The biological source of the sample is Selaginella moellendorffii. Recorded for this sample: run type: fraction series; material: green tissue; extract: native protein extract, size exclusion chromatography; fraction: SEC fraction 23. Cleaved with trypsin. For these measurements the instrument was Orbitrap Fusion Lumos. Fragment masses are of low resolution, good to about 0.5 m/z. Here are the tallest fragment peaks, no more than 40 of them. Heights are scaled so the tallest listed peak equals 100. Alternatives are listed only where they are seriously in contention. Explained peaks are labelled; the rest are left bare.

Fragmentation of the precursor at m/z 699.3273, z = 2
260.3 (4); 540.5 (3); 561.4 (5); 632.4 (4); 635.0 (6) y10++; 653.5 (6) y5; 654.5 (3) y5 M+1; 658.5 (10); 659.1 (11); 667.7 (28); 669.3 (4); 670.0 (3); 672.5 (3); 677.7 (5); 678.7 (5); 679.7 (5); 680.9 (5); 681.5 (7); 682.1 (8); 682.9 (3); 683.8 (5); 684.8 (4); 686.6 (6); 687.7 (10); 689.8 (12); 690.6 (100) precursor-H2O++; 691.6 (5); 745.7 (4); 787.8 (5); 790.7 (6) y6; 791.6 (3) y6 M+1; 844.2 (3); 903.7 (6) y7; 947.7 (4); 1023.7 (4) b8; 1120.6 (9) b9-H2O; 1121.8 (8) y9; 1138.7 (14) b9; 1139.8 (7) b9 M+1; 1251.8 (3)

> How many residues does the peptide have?
The peptide has 11 residues.

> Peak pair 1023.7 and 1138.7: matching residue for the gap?
The step is 115.0; aspartate (D) has residue mass 115.0 and matches it.

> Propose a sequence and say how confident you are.
1. EFAM[+15.9949]LHYDDLK (99%)

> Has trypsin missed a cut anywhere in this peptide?
None were missed.

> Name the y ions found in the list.
y5, y6, y7, y9 and y10.